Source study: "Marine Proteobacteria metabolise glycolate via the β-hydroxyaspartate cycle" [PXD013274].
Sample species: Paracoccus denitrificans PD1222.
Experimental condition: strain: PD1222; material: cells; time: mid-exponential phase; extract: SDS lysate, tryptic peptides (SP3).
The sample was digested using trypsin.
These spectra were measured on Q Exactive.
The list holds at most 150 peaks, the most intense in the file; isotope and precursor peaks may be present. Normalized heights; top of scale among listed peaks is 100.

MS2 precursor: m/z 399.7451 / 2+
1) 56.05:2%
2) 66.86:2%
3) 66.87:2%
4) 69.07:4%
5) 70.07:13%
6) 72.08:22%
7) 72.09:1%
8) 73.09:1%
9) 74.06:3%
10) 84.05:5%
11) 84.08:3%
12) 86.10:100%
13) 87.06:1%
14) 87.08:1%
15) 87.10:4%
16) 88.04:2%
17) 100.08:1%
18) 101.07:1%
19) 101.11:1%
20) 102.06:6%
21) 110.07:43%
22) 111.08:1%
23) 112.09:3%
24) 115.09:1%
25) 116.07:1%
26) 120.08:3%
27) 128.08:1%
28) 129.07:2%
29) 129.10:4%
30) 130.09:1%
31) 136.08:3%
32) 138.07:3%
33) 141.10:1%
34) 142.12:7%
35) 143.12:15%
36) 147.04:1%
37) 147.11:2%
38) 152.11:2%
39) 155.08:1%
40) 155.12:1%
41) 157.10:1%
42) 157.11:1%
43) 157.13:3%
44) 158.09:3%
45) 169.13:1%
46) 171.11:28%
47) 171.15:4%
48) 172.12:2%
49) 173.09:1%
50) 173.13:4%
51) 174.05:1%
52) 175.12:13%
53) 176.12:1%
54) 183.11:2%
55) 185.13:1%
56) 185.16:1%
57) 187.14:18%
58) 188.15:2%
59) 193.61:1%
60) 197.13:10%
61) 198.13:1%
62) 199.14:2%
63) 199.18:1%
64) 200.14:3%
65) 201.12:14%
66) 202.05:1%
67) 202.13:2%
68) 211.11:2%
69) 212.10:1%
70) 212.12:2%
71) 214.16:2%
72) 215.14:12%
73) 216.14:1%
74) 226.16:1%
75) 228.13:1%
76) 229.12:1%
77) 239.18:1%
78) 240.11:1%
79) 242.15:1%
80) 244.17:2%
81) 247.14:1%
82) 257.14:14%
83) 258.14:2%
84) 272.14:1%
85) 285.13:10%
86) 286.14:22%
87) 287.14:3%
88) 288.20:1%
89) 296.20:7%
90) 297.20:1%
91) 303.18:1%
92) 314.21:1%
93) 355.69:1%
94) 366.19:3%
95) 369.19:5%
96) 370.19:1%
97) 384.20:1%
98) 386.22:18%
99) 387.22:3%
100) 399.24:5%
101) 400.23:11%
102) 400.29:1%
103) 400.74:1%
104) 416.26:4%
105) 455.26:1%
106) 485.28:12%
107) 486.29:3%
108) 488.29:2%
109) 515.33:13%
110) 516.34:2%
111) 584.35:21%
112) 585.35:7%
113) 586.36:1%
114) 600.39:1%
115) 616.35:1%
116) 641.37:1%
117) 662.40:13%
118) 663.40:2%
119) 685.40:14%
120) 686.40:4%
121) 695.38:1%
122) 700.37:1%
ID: ITVVPNR
Probability correct: 99%
Runners-up: none
Formula: C35H63N11O10; Precursor mass error: -0.4 ppm; Protein's organism: Paracoccus denitrificans; Measured neutral mass: 797.476 Da; Stretches of unproven order: P5-N6
Fragment assignments: imm. P (70.07), imm. V (72.08), imm. V 13C (73.09), imm. T (74.06), imm. L/I (86.10), imm. N (87.06), imm. L/I 13C (87.10), imm. R-17 (112.09), y1-18 (157.11), y1-17 (158.09), int(VV-28) (171.15), int(TV-28) (173.13), y1 (175.12), y1 13C (176.12), int(TV-18) (183.11), a2 (187.14), a2 13C (188.15), b2-18 (197.13), b2-18 13C (198.13), int(VV) (199.14), int(TV) (201.12), int(TV) 13C (202.13), int(PN) (212.10), b2 (215.14), b2 13C (216.14), y2-17 (272.14), b3-18 (296.20), b3-18 13C (297.20), b3 (314.21), y3-17 (369.19), y3-17 13C (370.19), y3 (386.22), y3 13C (387.22), y4 (485.28), y4 13C (486.29), y5 (584.35), y5 13C (585.35), y5 13C2 (586.36), y6 (685.40), y6 13C (686.40)